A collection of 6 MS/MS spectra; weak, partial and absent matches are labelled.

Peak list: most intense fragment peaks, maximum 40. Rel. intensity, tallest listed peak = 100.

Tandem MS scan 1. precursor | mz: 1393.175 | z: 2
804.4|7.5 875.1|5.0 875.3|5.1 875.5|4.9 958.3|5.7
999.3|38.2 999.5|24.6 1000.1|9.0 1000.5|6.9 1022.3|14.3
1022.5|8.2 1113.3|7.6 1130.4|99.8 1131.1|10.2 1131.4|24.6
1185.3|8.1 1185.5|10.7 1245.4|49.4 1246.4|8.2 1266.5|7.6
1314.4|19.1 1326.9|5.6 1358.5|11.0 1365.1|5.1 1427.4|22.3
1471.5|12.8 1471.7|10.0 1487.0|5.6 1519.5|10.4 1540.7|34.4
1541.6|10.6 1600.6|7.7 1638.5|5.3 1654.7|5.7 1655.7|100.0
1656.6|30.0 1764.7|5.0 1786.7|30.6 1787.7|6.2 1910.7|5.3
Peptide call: [+304.2071]-EQQNAFYEILN[+0.9840]MPNLNEEQR
Confidence: very likely
Also possible: n/a
Source protein: Immunoglobulin G-binding protein A (spa, P38507); Position in protein: 161-180; Order not shown by the fragments: E1-N4, P13-R20
Ions assigned:
804.4|7.5[b4] 875.1|5.0[?] 875.3|5.1[b5] 875.5|4.9[?] 958.3|5.7[?]
999.3|38.2[y8] 999.5|24.6[?] 1000.1|9.0[?] 1000.5|6.9[?] 1022.3|14.3[b6]
1022.5|8.2[?] 1113.3|7.6[y9-NH3] 1130.4|99.8[y9] 1131.1|10.2[?] 1131.4|24.6[?]
1185.3|8.1[?] 1185.5|10.7[b7] 1245.4|49.4[y10] 1246.4|8.2[y10 13C] 1266.5|7.6[?]
1314.4|19.1[b8] 1326.9|5.6[?] 1358.5|11.0[y11] 1365.1|5.1[?] 1427.4|22.3[b9]
1471.5|12.8[y12] 1471.7|10.0[?] 1487.0|5.6[?] 1519.5|10.4[?] 1540.7|34.4[b10]
1541.6|10.6[b10 13C] 1600.6|7.7[y13] 1638.5|5.3[b11-NH3] 1654.7|5.7[?] 1655.7|100.0[b11]
1656.6|30.0[b11 13C] 1764.7|5.0[?] 1786.7|30.6[b12] 1787.7|6.2[b12 13C] 1910.7|5.3[y15]

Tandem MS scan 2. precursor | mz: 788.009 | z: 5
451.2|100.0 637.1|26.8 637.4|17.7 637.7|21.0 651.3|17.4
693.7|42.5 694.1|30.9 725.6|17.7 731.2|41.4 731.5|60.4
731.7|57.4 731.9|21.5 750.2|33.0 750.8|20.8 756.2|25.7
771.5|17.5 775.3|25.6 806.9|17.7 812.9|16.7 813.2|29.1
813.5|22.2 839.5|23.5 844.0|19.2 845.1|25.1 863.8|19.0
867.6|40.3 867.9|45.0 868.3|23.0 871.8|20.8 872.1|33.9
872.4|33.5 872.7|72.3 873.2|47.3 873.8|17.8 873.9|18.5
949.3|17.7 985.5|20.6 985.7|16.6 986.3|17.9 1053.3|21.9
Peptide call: [+304.2071]-DQQSAFYEILNMPNLNEEQRN[+0.9840]GFIQSLK[+304.2071]
Confidence: long shot
Also possible: n/a
Ions assigned:
451.2|100.0[y1] 637.1|26.8[?] 637.4|17.7[?] 637.7|21.0[?] 651.3|17.4[y3]
693.7|42.5[?] 694.1|30.9[?] 725.6|17.7[?] 731.2|41.4[?] 731.5|60.4[y16³⁺]
731.7|57.4[?] 731.9|21.5[?] 750.2|33.0[?] 750.8|20.8[?] 756.2|25.7[?]
771.5|17.5[?] 775.3|25.6[y17³⁺] 806.9|17.7[?] 812.9|16.7[?] 813.2|29.1[y11²⁺ or y18³⁺]
813.5|22.2[?] 839.5|23.5[?] 844.0|19.2[?] 845.1|25.1[?] 863.8|19.0[?]
867.6|40.3[?] 867.9|45.0[?] 868.3|23.0[?] 871.8|20.8[?] 872.1|33.9[?]
872.4|33.5[?] 872.7|72.3[?] 873.2|47.3[?] 873.8|17.8[?] 873.9|18.5[?]
949.3|17.7[?] 985.5|20.6[?] 985.7|16.6[?] 986.3|17.9[?] 1053.3|21.9[?]

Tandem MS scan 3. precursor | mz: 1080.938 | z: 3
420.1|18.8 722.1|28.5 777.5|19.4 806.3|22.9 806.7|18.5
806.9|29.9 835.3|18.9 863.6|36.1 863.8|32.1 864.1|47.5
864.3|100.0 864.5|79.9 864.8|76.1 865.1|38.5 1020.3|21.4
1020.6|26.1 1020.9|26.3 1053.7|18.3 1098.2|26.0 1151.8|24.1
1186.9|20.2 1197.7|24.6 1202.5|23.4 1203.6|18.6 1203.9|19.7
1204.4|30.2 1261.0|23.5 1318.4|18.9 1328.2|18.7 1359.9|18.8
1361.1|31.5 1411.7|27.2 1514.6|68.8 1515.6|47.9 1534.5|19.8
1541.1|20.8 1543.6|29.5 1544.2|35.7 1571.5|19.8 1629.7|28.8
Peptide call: [+304.2071]-NGFIQSLK[+304.2071]DDPSQS[-18.0106]ANLLAEAK[+304.2071]
Confidence: long shot
Also possible: [+304.2071]-NGFIQSLK[+304.2071]DDPS[-18.0106]QSANLLAEAK[+304.2071] - long shot
Same sequence; the site is what is uncertain.
Ions assigned (top candidate):
420.1|18.8[?] 722.1|28.5[y4] 777.5|19.4[?] 806.3|22.9[b9²⁺ or y13-H2O²⁺] 806.7|18.5[?]
806.9|29.9[?] 835.3|18.9[y5] 863.6|36.1[?] 863.8|32.1[b10²⁺] 864.1|47.5[?]
864.3|100.0[b5] 864.5|79.9[?] 864.8|76.1[?] 865.1|38.5[?] 1020.3|21.4[b13²⁺]
1020.6|26.1[?] 1020.9|26.3[?] 1053.7|18.3[?] 1098.2|26.0[?] 1151.8|24.1[?]
1186.9|20.2[?] 1197.7|24.6[?] 1202.5|23.4[y9] 1203.6|18.6[?] 1203.9|19.7[b17²⁺]
1204.4|30.2[?] 1261.0|23.5[?] 1318.4|18.9[?] 1328.2|18.7[?] 1359.9|18.8[b20²⁺]
1361.1|31.5[?] 1411.7|27.2[y21²⁺] 1514.6|68.8[y12] 1515.6|47.9[y12 13C] 1534.5|19.8[?]
1541.1|20.8[?] 1543.6|29.5[?] 1544.2|35.7[?] 1571.5|19.8[?] 1629.7|28.8[y13]

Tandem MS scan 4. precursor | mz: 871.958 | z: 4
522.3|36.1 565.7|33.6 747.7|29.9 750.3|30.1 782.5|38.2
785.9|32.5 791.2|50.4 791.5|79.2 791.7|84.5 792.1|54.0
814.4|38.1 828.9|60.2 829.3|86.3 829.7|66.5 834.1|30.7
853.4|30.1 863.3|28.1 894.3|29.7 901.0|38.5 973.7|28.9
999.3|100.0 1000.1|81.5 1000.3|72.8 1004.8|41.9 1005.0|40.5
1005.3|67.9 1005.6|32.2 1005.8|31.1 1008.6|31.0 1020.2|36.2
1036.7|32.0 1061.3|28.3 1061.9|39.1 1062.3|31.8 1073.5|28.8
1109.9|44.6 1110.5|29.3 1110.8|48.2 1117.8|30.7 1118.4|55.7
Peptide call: none found

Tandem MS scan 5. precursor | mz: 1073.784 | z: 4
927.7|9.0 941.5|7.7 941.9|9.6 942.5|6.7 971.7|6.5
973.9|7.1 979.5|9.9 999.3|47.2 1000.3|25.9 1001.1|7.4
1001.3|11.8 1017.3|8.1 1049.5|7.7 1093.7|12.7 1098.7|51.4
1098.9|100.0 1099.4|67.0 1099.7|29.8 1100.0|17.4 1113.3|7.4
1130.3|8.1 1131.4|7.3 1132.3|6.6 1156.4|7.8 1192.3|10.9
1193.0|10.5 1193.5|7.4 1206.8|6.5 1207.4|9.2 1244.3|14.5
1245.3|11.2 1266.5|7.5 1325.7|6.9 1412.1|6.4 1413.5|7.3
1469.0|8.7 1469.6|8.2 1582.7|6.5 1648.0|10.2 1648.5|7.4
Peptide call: [+304.2071]-ADAQQNK[+100.0160]FNK[+304.2071]DQQSAFYEILNMPNLNEEQR
Confidence: long shot
Also possible: n/a
Ions assigned:
927.7|9.0[b10²⁺] 941.5|7.7[?] 941.9|9.6[?] 942.5|6.7[?] 971.7|6.5[?]
973.9|7.1[?] 979.5|9.9[?] 999.3|47.2[y8] 1000.3|25.9[y8 13C] 1001.1|7.4[?]
1001.3|11.8[?] 1017.3|8.1[?] 1049.5|7.7[?] 1093.7|12.7[?] 1098.7|51.4[?]
1098.9|100.0[y18²⁺] 1099.4|67.0[?] 1099.7|29.8[?] 1100.0|17.4[?] 1113.3|7.4[?]
1130.3|8.1[y9] 1131.4|7.3[y9 13C] 1132.3|6.6[?] 1156.4|7.8[b14²⁺] 1192.3|10.9[b15²⁺]
1193.0|10.5[?] 1193.5|7.4[?] 1206.8|6.5[?] 1207.4|9.2[?] 1244.3|14.5[y10 or y27³⁺]
1245.3|11.2[?] 1266.5|7.5[?] 1325.7|6.9[?] 1412.1|6.4[?] 1413.5|7.3[?]
1469.0|8.7[?] 1469.6|8.2[?] 1582.7|6.5[y13-NH3] 1648.0|10.2[?] 1648.5|7.4[?]

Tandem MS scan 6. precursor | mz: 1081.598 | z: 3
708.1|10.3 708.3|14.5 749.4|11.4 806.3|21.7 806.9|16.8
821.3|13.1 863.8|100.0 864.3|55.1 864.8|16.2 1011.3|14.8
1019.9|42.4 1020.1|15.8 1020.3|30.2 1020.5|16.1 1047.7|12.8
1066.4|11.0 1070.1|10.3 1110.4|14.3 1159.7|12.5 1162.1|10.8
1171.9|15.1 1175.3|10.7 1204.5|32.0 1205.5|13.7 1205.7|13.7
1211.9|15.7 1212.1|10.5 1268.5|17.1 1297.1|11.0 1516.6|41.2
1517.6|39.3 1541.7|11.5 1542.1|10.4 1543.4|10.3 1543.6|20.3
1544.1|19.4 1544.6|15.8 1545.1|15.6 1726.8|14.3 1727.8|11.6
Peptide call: [+304.2071]-NGFIQSLK[+304.2071]DDPSQS[-18.0106]TNVLGEAK[+304.2071]
Confidence: long shot
Also possible: [+304.2071]-NGFIQSLK[+304.2071]DDPSQST[-18.0106]NVLGEAK[+304.2071] - long shot
Same sequence; the site is what is uncertain.
Ions assigned (top candidate):
708.1|10.3[?] 708.3|14.5[y4] 749.4|11.4[?] 806.3|21.7[b9²⁺] 806.9|16.8[?]
821.3|13.1[y5] 863.8|100.0[b10²⁺] 864.3|55.1[b5] 864.8|16.2[?] 1011.3|14.8[?]
1019.9|42.4[b13²⁺] 1020.1|15.8[?] 1020.3|30.2[?] 1020.5|16.1[?] 1047.7|12.8[?]
1066.4|11.0[?] 1070.1|10.3[?] 1110.4|14.3[?] 1159.7|12.5[?] 1162.1|10.8[b16²⁺]
1171.9|15.1[?] 1175.3|10.7[?] 1204.5|32.0[y9] 1205.5|13.7[y9 13C] 1205.7|13.7[?]
1211.9|15.7[b17²⁺] 1212.1|10.5[?] 1268.5|17.1[b18²⁺] 1297.1|11.0[b19²⁺] 1516.6|41.2[y12]
1517.6|39.3[y12 13C] 1541.7|11.5[?] 1542.1|10.4[?] 1543.4|10.3[?] 1543.6|20.3[?]
1544.1|19.4[?] 1544.6|15.8[?] 1545.1|15.6[?] 1726.8|14.3[b10] 1727.8|11.6[b10 13C]

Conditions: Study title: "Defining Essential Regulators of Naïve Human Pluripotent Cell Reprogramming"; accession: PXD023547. Sample: Homo sapiens. Dual cross-linking (DSG, formaldehyde), feeder depletion, nuclear chromatin sonication, anti-PCGF3+5 immunoprecipitation, on-bead trypsin digestion, TMT 16-plex labelling (qPLEX-RIME), Orbitrap Fusion Lumos LC-MS/MS; processed in Proteome Discoverer. Sample details: material: pluripotent stem cell chromatin; extract: anti-PCGF3+5 chromatin immunoprecipitation (RIME). enzyme=trypsin. These are CID spectra acquired on Orbitrap Fusion Lumos. MS2 resolution: low (0.5 m/z tolerance).